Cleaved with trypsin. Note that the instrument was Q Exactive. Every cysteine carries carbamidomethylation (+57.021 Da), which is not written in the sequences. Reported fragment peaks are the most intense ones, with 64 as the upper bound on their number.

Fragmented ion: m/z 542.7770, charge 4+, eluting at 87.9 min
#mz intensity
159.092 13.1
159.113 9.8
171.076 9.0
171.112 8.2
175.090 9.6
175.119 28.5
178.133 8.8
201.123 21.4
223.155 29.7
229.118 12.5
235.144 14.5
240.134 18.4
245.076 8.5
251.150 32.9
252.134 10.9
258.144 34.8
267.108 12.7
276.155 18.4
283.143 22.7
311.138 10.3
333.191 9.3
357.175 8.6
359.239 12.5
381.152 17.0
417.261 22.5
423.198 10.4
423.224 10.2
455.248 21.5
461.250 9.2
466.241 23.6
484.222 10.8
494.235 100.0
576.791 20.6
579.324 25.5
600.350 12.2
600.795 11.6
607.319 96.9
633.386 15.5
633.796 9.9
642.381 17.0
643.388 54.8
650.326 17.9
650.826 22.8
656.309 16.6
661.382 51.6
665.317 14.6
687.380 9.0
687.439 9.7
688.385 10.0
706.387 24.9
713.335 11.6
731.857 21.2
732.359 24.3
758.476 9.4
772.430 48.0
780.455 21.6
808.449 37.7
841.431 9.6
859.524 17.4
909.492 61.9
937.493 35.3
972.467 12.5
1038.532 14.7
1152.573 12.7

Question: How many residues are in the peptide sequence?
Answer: Peptide length = 19 residues.

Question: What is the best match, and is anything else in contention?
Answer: HIDGALVYFNEHEVGQALR
Reliability: almost certain

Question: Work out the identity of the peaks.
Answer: 175.119 y1, 201.123 internal ID-CO, 223.155 a2, 229.118 internal ID, 251.150 b2, 267.108 internal EH, 283.143 internal YF-CO, 311.138 internal YF, 357.175 internal IDGA, 359.239 y3, 381.152 internal NEH, 423.198 b4, 455.248 y8++, 466.241 a5, 494.235 b5, 576.791 y10++, 579.324 a6, 607.319 b6, 643.388 y6, 650.326 y11++, 650.826 y11++ isotope, 706.387 b7, 731.857 y12++, 732.359 y12++ isotope, 772.430 y7, 909.492 y8, 1038.532 y9, 1152.573 y10
Another precursor seems to contribute: RLFPFFEK/2 at m/z 542.30, with 276.155 y2, 417.261 b3, 423.224 y3, 661.382 b5, 808.449 b6, 937.493 b7